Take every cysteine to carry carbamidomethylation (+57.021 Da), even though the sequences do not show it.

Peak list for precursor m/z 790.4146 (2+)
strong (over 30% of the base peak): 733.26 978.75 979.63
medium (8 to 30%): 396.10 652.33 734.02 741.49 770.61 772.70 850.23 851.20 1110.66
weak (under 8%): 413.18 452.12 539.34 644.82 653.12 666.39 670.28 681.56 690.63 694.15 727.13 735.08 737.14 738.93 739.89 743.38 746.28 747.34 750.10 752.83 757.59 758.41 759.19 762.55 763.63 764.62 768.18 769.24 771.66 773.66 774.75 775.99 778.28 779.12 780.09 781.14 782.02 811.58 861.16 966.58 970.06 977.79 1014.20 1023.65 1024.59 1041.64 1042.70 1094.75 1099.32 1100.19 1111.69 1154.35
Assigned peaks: none made
Possible identities: none found
Neutral mass: 1578.815 Da

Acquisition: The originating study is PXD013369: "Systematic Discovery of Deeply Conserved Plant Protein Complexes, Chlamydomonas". organism=Chlamydomonas reinhardtii. Native lysis (liquid N2 grinding, freeze-thaw, NP40 buffer, sonication) or CelLytic PN nuclear extraction; SEC (BioSep-SEC-s4000) or mixed-bed ion exchange (PolyWAX-PolyWAX-PolyCAT); trypsin digestion (SP3 or in solution); C18 desalting; 75 min topspeed CID LC-MS/MS on Orbitrap Fusion or Fusion Lumos. Sample details: run type: fraction series; strain: UTEX 2337 (cell wall-less); material: whole cells; extract: nuclear extract (CelLytic PN kit); method: size exclusion fractionation (BioSep-SEC-s4000), Orbitrap Fusion; fraction: 27. Proteolysis was carried out with trypsin. MS2 resolution: low (0.5 m/z tolerance).